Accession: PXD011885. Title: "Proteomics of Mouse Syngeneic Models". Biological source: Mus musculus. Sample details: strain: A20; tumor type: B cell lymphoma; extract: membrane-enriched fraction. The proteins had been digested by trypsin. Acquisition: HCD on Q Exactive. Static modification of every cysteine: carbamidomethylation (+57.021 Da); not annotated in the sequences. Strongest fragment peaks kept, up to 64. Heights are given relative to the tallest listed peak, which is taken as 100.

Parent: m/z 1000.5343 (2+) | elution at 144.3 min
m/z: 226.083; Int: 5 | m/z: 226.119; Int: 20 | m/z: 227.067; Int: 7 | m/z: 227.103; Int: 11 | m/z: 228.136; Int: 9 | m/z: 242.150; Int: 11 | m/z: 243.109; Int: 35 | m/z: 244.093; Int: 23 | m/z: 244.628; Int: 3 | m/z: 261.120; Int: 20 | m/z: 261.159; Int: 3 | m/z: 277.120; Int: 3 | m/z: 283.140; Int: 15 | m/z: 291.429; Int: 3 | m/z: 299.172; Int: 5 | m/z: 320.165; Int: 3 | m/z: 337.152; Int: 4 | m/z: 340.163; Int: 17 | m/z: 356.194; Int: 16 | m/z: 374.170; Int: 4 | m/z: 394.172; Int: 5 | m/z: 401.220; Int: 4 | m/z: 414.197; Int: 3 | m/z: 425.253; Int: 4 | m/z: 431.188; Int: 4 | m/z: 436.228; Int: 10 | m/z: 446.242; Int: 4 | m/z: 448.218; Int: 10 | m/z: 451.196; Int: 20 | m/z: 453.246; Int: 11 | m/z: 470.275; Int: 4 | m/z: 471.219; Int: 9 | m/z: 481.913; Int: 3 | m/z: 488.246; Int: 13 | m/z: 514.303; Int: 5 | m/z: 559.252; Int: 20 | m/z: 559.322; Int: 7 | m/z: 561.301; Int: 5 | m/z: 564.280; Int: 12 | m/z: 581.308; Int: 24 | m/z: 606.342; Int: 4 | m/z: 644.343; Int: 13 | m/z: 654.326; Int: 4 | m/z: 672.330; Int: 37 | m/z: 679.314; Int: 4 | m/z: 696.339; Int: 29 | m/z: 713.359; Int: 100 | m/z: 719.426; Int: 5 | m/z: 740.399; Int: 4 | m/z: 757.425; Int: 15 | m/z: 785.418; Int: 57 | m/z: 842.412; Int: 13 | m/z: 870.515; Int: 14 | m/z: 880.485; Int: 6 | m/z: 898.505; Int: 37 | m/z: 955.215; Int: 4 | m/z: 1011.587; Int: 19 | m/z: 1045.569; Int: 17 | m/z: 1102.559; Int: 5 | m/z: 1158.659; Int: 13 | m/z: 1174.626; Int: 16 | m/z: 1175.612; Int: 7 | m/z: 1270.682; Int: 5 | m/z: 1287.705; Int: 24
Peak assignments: 261.12 (y(2)) | 488.25 (y(5)) | 713.36 (y(7)) | 842.41 (y(8)) | 1102.56 (y(10)) | 672.33 (b(6)) | 785.42 (b(7)) | 898.51 (b(8)) | 1011.59 (b(9)) | 1158.66 (b(10)) | 1287.71 (b(11)) | 243.11 (y(2)-18) | 244.09 (y(2)-17) | 356.19 (y(3)-18) | 414.20 (y(4)-17) | 471.22 (y(5)-17) | 696.34 (y(7)-17) | 654.33 (b(6)-18) | 880.49 (b(8)-18) | 1270.68 (b(11)-17) | 644.34 (a(6)) | 757.43 (a(7)) | 870.52 (a(8)) | 226.12 (internal PQ) | 227.10 (internal PE) | 228.14 (internal GGL) | 242.15 (internal QL) | 261.16 (internal LF) | 277.12 (internal EF) | 283.14 (internal PQG) | 299.17 (internal GQL) | 340.16 (internal PQGG) | 374.17 (internal PEF) | 446.24 (internal FGQL) | 453.25 (internal PQGGL) | 559.25 (internal PEFGQ) | 581.31 (internal PQGGLQ)
Possible identities:
* LPEFGQLILFEPQGGLQN (0.90)
Elemental formula: C93H142N22O27 | Calculated monoisotopic mass: 1999.0415 Da | Mass error: +6.3 ppm | Share of listed intensity explained: 79% | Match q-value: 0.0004 | Precursor neutral mass: 1999.054 Da | Termini: one end was not made by the enzyme | Order not fixed by the main ion series: L1-Q6, P12-Q13, G14-L16, Q17-N18